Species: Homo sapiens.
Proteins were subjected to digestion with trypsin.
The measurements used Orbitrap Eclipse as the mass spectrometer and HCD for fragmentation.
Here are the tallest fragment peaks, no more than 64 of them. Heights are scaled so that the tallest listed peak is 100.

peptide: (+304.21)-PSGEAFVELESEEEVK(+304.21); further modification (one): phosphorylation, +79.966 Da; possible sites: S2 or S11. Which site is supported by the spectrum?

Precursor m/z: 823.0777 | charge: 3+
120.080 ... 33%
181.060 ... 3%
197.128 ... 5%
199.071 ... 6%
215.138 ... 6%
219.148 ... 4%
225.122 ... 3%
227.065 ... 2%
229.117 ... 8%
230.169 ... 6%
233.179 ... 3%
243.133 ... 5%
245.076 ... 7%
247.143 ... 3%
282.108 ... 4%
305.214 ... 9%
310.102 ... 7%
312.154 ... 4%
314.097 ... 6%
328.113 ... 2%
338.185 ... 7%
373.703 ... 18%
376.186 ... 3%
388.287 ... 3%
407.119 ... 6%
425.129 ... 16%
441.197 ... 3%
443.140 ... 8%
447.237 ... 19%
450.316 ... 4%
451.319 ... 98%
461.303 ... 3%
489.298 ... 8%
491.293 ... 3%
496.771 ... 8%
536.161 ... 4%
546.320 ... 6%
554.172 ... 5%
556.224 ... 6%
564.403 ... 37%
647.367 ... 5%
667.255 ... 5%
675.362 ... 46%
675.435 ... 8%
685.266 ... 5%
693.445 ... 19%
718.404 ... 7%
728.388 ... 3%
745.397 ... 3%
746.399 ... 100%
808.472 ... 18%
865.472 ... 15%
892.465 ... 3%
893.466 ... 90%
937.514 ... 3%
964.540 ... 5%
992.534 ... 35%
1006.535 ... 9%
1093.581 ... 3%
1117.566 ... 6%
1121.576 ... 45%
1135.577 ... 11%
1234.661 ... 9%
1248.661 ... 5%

Checked against b4 at 675.362, b5 at 746.399 and b6 at 893.466: S11 fits, no fit for S2. Modification site S11, peptide (+304.21)-PSGEAFVELES(+79.97)EEEVK(+304.21).

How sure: confident
Annotation:
* 451.319 = y1 +K(+304.21)
* 808.472 = y4 +EEV
* 937.514 = y5 +E
* 489.298 = b2 +(+304.21)-PS
* 546.320 = b3 +G
* 675.362 = b4 +E
* 746.399 = b5 +A
* 893.466 = b6 +F
* 992.534 = b7 +V
* 1121.576 = b8 +E
* 1234.661 = b9 +L
* 1006.535 = y6-H3PO4
* 1135.577 = y7-H3PO4
* 1248.661 = y8-H3PO4
* 728.388 = b5-H2O
* 461.303 = a2
* 647.367 = a4
* 718.404 = a5
* 865.472 = a6
* 964.540 = a7
* 1093.581 = a8
* 215.138 = int. EL-CO
* 219.148 = int. FV-CO
* 225.122 = int. EL-H2O
* 229.117 = int. VE
* 243.133 = int. EL
* 247.143 = int. FV
* 376.186 = int. FVE
* 120.080 = F immonium
* 305.214 = cleaved tag